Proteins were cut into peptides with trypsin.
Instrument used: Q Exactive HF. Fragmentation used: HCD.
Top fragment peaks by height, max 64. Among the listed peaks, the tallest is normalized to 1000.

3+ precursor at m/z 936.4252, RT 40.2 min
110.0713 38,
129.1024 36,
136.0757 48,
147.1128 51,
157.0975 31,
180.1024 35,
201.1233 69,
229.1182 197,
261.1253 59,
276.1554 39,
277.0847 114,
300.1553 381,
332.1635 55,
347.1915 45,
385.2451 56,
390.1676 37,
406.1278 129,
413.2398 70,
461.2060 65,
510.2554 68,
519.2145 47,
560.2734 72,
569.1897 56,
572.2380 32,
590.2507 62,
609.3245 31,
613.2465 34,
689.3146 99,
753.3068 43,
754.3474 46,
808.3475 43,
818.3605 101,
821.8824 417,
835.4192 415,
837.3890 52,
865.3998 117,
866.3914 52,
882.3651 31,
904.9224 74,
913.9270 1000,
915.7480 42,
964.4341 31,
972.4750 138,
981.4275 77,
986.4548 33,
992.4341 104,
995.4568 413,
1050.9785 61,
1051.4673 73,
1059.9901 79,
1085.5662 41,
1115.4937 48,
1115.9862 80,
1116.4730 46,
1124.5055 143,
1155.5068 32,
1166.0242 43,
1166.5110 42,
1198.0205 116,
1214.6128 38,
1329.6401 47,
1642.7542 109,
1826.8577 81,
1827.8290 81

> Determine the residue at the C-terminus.
It is lysine (K).

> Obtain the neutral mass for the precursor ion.
2806.254 Da, which is the difference m/z − 1.00728 multiplied by 3.

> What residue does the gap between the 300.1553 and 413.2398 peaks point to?
Observed difference: 113.0845. Matching residue: leucine or isoleucine (L/I). Residue mass: 113.0841.

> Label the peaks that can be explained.
147.1128 [y1]; 276.1554 [y2]; 347.1915 [y3]; 510.2554 [y4]; 609.3245 [y5]; 835.4192 [y7]; 972.4750 [y8]; 1085.5662 [y9]; 1214.6128 [y10]; 1329.6401 [y11]; 1642.7542 [y14]; 821.8824 [y14^2]; 865.3998 [y15^2]; 1826.8577 [y16]; 913.9270 [y16^2]; 995.4568 [y17^2]; 1059.9901 [y18^2]; 1124.5055 [y19^2]; 1198.0205 [y20^2]; 229.1182 [b2]; 300.1553 [b3]; 413.2398 [b4]; 560.2734 [b5]; 689.3146 [b6]; 818.3605 [b7]; 981.4275 [b8]; 129.1024 [y1-H2O]; 904.9224 [y16-H2O^2]; 986.4548 [y17-H2O^2]; 1050.9785 [y18-H2O^2]; 1051.4673 [y18-NH3^2]; 1115.4937 [y19-H2O^2]; 1115.9862 [y19-NH3^2]; 1166.0242 [y20-CH4SO^2]; 201.1233 [a2]; 385.2451 [a4]; 261.1253 [internal LM[Oxidation]]; 277.0847 [internal M[Oxidation]E]; 332.1635 [internal ALM[Oxidation]]; 390.1676 [internal LM[Oxidation]E]; 406.1278 [internal M[Oxidation]EE]; 461.2060 [internal EALM[Oxidation]]; 519.2145 [internal LM[Oxidation]EE]; 569.1897 [internal M[Oxidation]EEY]; 613.2465 [internal PSPSED]; 110.0713 [Imm-H]; 136.0757 [Imm-Y]

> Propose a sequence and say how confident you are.
1. VEALM[Oxidation]EEYPSPSEDELHPEVYAEK | 99%

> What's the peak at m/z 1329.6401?
What appears at m/z 1329.6401 is y11, namely the last 11 residues (DELHPEVYAEK), charge 1+.